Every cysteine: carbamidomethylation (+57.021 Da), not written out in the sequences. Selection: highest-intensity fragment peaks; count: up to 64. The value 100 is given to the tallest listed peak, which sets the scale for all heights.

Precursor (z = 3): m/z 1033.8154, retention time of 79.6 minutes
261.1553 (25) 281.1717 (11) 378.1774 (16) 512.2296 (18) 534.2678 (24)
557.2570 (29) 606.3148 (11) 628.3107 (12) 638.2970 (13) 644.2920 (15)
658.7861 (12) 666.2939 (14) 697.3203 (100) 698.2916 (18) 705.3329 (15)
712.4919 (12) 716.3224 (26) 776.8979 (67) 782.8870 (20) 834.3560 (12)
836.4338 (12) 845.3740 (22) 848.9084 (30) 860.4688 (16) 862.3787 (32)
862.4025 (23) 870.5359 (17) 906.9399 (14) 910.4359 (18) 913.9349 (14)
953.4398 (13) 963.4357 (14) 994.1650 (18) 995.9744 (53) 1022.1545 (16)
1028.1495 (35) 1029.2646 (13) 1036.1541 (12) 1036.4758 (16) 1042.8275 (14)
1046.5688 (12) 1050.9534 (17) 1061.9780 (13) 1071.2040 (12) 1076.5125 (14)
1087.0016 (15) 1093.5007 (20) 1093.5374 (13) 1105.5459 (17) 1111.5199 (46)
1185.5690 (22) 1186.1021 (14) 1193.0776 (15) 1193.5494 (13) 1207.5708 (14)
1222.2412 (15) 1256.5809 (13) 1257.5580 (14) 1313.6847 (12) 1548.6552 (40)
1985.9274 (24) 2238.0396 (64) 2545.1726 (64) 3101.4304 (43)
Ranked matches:
1. VDDNLSAFTFYQM[Oxidation]PVTAATTNVYSWNK [90%]
Calculated monoisotopic mass: 3098.4332 Da
Error: -2.8 ppm
Matched intensity: 34%
Backbone bonds with an ion: 11 of 26
Taxon: Flavobacterium johnsoniae
Measured neutral mass: 3098.424 Da
Peak identities: 261.1553 = y2+ | 534.2678 = y4+ | 557.2570 = b5+ | 644.2920 = b6+ | 697.3203 = y5+ | 698.2916 = b7-NH3+ | 845.3740 = b8-NH3+ | 862.4025 = b8+ | 910.4359 = y7+ | 913.9349 = y16++ | 963.4357 = b9+ | 1028.1495 = precursor-NH3+++ | 1093.5007 = b10-NH3+ | 1193.0776 = y20++ | 1548.6552 = b13+ | 2238.0396 = y19+

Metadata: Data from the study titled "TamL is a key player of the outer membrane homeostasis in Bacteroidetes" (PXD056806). Sample from Flavobacterium johnsoniae. Sample details: medium: CYE medium. The proteins underwent trypsin digestion. The mass spectrometer was timsTOF Pro.